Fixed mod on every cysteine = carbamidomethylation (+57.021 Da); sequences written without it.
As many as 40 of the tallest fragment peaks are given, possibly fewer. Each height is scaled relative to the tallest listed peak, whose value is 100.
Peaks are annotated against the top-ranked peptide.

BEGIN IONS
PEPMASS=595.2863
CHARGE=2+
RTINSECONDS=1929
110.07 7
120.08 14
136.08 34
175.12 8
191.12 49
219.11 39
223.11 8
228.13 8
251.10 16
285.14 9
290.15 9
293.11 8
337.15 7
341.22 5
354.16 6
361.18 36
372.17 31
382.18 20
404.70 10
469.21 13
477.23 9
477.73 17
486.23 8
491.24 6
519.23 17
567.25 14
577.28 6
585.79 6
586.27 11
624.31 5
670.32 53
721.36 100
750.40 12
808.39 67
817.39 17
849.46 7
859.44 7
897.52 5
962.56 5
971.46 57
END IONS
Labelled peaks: 120.08 [imm. F] | 136.08 [imm. Y] | 175.12 [y1] | 191.12 [a2] | 219.11 [b2] | 223.11 [internal YS-CO] | 251.10 [internal YS] | 361.18 [y6++] | 382.18 [b3] | 404.70 [y7++] | 469.21 [b4] | 477.23 [y8-H2O++] | 486.23 [y8++] | 624.31 [y5] | 721.36 [y6] | 808.39 [y7] | 971.46 [y8]
Best match: AFYSPSSFQR
Probability correct: 99%
Competing matches: none
Modified residues: none
Chemical formula: C55H76N14O16
Theoretical neutral mass: 1188.5564 Da
Precursor error: +1.4 ppm
Share of listed intensity explained: 64%
Bond coverage: 5 of 9
Measured neutral mass: 1188.558 Da

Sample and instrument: Recorded for this sample: run type: standard. The method of fragmentation was HCD. No biological sample was used; the peptides were synthesised.